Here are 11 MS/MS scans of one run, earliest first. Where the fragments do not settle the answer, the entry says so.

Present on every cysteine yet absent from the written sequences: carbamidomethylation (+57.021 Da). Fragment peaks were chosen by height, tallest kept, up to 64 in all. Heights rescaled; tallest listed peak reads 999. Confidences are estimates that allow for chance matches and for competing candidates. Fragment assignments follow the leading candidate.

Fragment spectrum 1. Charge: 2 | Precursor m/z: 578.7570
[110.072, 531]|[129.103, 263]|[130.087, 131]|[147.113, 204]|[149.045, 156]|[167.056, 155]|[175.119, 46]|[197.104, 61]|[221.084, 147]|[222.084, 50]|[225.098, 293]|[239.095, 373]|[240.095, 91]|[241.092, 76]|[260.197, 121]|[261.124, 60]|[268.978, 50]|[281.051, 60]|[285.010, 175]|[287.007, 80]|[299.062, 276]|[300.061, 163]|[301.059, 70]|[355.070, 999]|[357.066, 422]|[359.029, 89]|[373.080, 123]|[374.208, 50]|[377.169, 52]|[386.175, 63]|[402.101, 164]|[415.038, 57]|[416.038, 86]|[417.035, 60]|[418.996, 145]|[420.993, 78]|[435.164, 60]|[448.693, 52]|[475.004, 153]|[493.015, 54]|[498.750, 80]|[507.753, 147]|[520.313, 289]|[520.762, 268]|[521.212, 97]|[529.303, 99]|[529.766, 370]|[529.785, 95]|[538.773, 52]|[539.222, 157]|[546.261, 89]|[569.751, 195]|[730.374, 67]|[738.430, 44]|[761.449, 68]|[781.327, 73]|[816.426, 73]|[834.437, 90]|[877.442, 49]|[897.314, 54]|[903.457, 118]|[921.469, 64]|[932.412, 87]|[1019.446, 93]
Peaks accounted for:
y1 +K 147.113
y2 +L 260.197
y4 +PY 520.313
y8 932.412
y9 +S 1019.446
b2 +HS 225.098
b8 897.314
y1-H2O 129.103
y1-NH3 130.087
y8-H3PO4 834.437
y9-H3PO4 921.469
b6-H3PO4 539.222
a2 197.104
parent-H3PO4^2 529.766
parent-H2O^2 569.751
int(PYL) 374.208
imm(H) 110.072
ID: HSGSTS[+79.9663]PYLK, probability 0.70 / HSGS[+79.9663]TSPYLK, probability 0.15 / HSGST[+79.9663]SPYLK, probability 0.10
Taxon: Mus musculus

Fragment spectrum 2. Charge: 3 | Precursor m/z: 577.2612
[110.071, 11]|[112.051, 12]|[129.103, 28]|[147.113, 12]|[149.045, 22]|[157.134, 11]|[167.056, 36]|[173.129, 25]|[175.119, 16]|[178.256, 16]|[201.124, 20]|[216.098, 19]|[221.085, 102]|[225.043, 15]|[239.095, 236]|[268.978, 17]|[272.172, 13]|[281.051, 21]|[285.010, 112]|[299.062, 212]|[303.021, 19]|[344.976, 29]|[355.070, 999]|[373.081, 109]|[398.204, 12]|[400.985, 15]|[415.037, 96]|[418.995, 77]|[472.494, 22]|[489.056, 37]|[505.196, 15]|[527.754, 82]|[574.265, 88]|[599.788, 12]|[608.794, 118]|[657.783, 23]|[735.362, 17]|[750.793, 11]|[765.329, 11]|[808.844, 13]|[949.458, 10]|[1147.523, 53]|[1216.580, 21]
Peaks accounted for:
y1 +R 175.119
y6 735.362
y8 +DV 949.458
y11^2 +PS[+79.9663]T 657.783
y13^2 +SQ 765.329
y14^2 +S 808.844
b2 +LS 201.124
y11-H3PO4 1216.580
y11-H3PO4^2 608.794
b4-H2O 398.204
a2 173.129
ID: LSSQPS[+79.9663]TDVSTDKER, probability 0.65 / LSSQPST[+79.9663]DVSTDKER, probability 0.25
Taxon: Mus musculus

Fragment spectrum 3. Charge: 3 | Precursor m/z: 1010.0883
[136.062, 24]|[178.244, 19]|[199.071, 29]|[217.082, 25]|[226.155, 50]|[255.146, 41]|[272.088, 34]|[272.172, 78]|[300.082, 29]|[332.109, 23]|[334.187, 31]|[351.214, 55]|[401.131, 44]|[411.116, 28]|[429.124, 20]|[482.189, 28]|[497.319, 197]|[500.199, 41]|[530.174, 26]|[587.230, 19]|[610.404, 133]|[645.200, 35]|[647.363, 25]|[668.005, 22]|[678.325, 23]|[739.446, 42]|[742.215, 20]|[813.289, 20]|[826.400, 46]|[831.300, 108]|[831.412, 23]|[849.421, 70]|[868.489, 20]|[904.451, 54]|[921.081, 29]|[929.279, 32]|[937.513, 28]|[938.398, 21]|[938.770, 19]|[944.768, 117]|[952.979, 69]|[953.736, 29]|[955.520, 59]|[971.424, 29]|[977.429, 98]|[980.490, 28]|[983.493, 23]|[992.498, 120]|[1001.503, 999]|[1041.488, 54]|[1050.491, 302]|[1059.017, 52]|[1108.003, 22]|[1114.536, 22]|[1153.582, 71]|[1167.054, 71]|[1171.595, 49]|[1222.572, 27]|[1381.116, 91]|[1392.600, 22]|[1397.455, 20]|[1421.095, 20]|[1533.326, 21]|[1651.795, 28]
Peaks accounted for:
y2 +PR 272.172
y4 +PK 497.319
y5 +L 610.404
y6 +E 739.446
y7 +E 868.489
y8 +S 955.520
y10 +SE 1171.595
y18^2 1050.491
y19^2 +D 1108.003
b8 929.279
y2-NH3 255.146
y8-H2O 937.513
y10-H2O 1153.582
y12-H3PO4^2 678.325
y15-H3PO4 1651.795
y15-H3PO4^2 826.400
y16-H3PO4^2 904.451
y17-H3PO4^2 952.979
y18-H3PO4^2 1001.503
y18-H2O^2 1041.488
y19-H3PO4^2 1059.017
y21-H3PO4^2 1167.054
b5-H3PO4 500.199
b6-H3PO4 587.230
b8-H3PO4 831.300
parent-H3PO4^3 977.429
int(SE-H2O) 199.071
int(SE) 217.082
int(PK) 226.155
int(DSE) 332.109
int(PPR) 351.214
int(PPRPQA) 647.363
ID: VS[+79.9663]DSESEDPPRPQAS[+79.9663]DSESEELPKPR, probability 0.55 / VSDS[+79.9663]ESEDPPRPQAS[+79.9663]DSESEELPKPR, probability 0.30 / VS[+79.9663]DSESEDPPRPQASDS[+79.9663]ESEELPKPR, probability 0.05
Taxon: Mus musculus

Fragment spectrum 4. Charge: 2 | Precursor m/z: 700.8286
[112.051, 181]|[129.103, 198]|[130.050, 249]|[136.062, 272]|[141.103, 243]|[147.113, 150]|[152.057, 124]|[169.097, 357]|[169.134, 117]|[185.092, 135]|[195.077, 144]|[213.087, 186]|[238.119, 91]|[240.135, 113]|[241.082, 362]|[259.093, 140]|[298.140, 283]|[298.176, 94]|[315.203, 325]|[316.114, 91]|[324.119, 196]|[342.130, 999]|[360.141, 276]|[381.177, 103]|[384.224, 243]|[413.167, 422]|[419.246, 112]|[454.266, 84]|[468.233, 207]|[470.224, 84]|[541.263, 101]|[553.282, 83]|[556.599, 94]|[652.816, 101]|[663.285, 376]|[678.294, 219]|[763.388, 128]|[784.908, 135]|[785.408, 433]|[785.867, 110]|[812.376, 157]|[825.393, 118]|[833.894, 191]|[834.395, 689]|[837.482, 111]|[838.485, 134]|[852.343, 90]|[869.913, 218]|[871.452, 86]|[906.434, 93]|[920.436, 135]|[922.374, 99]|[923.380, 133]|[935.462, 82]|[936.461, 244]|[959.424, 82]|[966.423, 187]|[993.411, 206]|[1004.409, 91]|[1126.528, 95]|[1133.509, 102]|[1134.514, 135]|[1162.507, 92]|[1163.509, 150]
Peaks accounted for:
y1 +K 147.113
y10 1004.409
b2 +SP 185.092
b3 +L 298.176
y1-H2O 129.103
y10-H3PO4 906.434
ID: SPLVS[+79.9663]YAASGGSPK, probability 0.70 / SPLVSYAAS[+79.9663]GGSPK, probability 0.10 / SPLVSYAASGGS[+79.9663]PK, probability 0.10
Taxon: Mus musculus

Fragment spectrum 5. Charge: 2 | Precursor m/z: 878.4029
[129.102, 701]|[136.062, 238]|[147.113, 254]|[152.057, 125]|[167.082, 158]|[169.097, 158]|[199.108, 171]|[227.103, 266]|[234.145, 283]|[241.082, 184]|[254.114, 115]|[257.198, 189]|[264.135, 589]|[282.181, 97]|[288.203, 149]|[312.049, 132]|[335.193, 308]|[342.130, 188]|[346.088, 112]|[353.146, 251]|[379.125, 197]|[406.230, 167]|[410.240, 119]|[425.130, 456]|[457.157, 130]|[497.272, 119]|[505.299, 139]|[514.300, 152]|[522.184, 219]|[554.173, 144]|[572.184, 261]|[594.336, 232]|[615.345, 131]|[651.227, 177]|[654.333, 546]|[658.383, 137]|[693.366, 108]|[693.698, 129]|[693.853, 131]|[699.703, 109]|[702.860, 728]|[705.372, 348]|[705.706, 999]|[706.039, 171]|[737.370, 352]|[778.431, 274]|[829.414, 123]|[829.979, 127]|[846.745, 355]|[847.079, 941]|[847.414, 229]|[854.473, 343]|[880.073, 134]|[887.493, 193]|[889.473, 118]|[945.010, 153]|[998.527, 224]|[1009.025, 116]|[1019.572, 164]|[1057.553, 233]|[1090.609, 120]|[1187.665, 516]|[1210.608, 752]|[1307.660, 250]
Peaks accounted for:
y2 +IR 288.203
y4 +PE 514.300
y5 +T 615.345
y8 +PAA 854.473
y10 +GS 998.527
y12 +PD 1210.608
y13 +P 1307.660
y13^2 654.333
y14^2 +P 702.860
y4-NH3 497.272
y14-H2O^2 693.853
y15-H2O^2 737.370
b2-H3PO4 167.082
b3-H3PO4 254.114
parent-H3PO4^2 829.414
ID: S[+79.9663]PSPPPDGSPAATPEIR, probability 0.70 / SPS[+79.9663]PPPDGSPAATPEIR, probability 0.30
Taxon: Mus musculus

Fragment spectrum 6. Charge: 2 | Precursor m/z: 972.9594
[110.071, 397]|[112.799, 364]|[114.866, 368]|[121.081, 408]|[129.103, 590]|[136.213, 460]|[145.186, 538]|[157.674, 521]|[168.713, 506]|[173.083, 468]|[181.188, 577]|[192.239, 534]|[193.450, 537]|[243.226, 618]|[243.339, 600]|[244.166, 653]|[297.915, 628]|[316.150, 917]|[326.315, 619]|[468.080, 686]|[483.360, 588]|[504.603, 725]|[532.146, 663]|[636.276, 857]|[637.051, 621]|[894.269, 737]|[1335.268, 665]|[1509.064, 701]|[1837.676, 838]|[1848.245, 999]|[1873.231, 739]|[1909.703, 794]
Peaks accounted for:
y2 +PK 244.166
y5 +PQS[+79.9663] 636.276
b3 +LDS 316.150
y1-H2O 129.103
ID: LDSVTVNSLKAT[+79.9663]PQS[+79.9663]PK, probability 0.45 / LDSVTVNS[+79.9663]LKATPQS[+79.9663]PK, probability 0.10 / LDSVT[+79.9663]VNSLKATPQS[+79.9663]PK, probability 0.05

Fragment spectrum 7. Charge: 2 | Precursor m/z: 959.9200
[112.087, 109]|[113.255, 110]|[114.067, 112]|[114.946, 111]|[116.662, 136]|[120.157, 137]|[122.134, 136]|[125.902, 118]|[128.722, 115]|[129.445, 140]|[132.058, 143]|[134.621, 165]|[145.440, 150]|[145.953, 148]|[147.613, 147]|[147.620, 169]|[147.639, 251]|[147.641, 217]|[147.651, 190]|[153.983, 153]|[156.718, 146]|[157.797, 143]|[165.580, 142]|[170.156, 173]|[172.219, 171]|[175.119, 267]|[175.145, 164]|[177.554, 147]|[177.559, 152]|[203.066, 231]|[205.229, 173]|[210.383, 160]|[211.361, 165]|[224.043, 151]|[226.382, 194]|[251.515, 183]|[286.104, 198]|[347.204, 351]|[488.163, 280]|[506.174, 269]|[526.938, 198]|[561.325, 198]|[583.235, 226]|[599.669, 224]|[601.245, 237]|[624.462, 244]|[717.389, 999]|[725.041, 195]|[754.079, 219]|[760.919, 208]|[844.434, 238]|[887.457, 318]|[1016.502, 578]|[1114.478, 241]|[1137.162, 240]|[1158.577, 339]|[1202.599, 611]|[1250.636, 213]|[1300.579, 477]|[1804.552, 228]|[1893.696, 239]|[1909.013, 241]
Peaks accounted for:
y1 +R 175.119
y3 +AT 347.204
y7 717.389
y10 +ETS[+79.9663] 1114.478
y12 +SV 1300.579
b2 +SD 203.066
b5 +SDT 506.174
y9-H3PO4 887.457
y10-H3PO4 1016.502
y12-H3PO4 1202.599
b5-H2O 488.163
b6-H2O 601.245
imm(R-NH3) 112.087
ID: SDSDTLSVETS[+79.9663]PSSVATR, probability 0.85 / SDSDTLSVET[+79.9663]SPSSVATR, probability 0.05
Calculated mass: 1917.8205 Da; Error: +2.6 ppm; Cleavages seen: 7 of 17; Taxon: Mus musculus

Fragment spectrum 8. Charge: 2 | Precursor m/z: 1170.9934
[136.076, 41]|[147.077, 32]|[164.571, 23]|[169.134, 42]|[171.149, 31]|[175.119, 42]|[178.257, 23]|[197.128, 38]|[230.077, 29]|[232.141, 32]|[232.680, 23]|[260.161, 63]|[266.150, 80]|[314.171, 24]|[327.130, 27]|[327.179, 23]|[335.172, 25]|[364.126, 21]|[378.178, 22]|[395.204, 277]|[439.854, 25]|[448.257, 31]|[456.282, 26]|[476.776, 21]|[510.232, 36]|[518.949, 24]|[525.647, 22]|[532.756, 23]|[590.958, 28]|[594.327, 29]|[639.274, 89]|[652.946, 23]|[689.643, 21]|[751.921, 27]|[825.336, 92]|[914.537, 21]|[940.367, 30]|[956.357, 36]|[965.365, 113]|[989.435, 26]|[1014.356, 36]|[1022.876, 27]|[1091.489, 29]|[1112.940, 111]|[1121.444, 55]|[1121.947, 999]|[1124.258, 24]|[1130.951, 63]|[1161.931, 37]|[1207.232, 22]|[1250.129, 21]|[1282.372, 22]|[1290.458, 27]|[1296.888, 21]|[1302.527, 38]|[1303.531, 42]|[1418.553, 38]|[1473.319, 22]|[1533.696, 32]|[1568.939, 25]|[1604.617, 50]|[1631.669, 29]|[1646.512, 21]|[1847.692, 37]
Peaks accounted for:
y1 +Q 147.077
y2 +L 260.161
y4 +PV 456.282
b2 +DN 230.077
b3 +P 327.130
b14 1631.669
b14-H3PO4 1533.696
ID: DNPVS[+79.9663]PQKDEQGQQSS[+79.9663]PVLQ, probability 0.80 / DNPVS[+79.9663]PQKDEQGQQS[+79.9663]SPVLQ, probability 0.10
Taxon: Mus musculus

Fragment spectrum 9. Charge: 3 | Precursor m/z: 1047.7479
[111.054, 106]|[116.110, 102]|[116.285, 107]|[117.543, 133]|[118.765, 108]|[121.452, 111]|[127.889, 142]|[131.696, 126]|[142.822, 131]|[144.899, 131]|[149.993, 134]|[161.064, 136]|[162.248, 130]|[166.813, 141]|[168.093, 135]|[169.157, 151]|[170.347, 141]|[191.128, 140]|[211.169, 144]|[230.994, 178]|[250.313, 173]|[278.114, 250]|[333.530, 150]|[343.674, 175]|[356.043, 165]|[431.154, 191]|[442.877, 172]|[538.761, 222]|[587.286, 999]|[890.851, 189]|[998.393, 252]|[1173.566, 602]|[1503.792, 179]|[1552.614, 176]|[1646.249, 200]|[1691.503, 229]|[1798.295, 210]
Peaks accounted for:
y11^2 538.761
y12 +P 1173.566
y12^2 587.286
b2 +NY 278.114
ID: NYAGEEEEEGSGSS[+79.9663]EGFEPPAADGQFSGAR, probability 0.20 / NYAGEEEEEGSGS[+79.9663]SEGFEPPAADGQFSGAR, probability 0.20 / NYAGEEEEEGS[+79.9663]GSSEGFEPPAADGQFSGAR, probability 0.20

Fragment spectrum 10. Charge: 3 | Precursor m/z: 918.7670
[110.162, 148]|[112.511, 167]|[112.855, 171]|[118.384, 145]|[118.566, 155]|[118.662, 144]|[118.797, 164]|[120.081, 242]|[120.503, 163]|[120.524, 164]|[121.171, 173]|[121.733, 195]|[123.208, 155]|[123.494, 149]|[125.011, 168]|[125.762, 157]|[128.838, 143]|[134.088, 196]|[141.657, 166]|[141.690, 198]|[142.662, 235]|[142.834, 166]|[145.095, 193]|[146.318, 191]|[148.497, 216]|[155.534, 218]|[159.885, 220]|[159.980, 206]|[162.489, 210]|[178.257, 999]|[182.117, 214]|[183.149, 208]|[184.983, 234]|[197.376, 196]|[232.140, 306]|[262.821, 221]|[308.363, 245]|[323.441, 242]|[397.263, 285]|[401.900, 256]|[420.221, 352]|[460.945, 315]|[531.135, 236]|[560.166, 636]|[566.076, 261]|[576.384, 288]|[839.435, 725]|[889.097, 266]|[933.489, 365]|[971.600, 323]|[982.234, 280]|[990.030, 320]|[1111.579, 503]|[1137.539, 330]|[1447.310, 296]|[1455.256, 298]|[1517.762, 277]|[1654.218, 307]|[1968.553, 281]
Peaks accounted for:
y2 +GR 232.140
y8 839.435
y8^2 420.221
y17^2 933.489
y18^2 +L 990.030
y20^2 +QD 1111.579
imm(F) 120.081
ID: S[+79.9663]FSMQDLTLIRDEDALPLQGPDGR, probability 0.45 / SFS[+79.9663]MQDLTLIRDEDALPLQGPDGR, probability 0.15

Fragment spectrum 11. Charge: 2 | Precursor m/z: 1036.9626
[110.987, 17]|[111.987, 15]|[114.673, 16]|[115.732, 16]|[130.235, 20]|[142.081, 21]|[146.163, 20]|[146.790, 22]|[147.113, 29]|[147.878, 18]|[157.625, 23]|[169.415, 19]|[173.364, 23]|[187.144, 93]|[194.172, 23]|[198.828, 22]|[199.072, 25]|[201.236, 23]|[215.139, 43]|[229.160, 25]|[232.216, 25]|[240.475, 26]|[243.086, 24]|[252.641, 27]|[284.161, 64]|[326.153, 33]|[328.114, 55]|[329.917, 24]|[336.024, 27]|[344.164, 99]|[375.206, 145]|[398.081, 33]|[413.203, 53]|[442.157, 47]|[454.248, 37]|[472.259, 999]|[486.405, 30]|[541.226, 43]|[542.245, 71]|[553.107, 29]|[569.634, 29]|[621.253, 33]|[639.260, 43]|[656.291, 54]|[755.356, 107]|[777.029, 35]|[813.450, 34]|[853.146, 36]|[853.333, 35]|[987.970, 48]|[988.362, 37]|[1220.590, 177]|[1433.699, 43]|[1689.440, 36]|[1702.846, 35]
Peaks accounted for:
y1 +K 147.113
y3 +PM 375.206
y4 +P 472.259
y7 +ILD 813.450
y10 +YED 1220.590
y12 +NV 1433.699
b2 +TL 215.139
b7 853.333
y4-H2O 454.248
b3-H3PO4 284.161
b4-H3PO4 413.203
b5-H3PO4 542.245
b6-H3PO4 656.291
b7-H3PO4 755.356
a2 187.144
parent-H3PO4^2 987.970
int(PPM) 326.153
ID: TLS[+79.9663]EENVYEDILDPPMK, probability 0.98
Calculated mass: 2071.9061 Da; Error: +2.2 ppm; Cleavages seen: 7 of 16; Taxon: Mus musculus

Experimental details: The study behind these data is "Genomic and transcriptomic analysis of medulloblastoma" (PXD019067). Species of origin: Mus musculus. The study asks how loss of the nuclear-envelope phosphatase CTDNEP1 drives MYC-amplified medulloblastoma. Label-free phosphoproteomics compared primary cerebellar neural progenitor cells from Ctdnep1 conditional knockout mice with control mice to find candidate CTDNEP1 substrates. Primary cerebellar neural progenitor cells, trypsin digestion, phosphopeptide analysis; nano-LC (EASY-nLC 1200, PepMap C18, 260 min gradient) on Orbitrap Fusion Lumos, data-dependent HCD MS/MS, label-free; PEAKS Studio 8.5. Recorded for this sample: material: cerebellar neural progenitor cells (primary culture); extract: phosphopeptides. Protein digestion was performed with trypsin.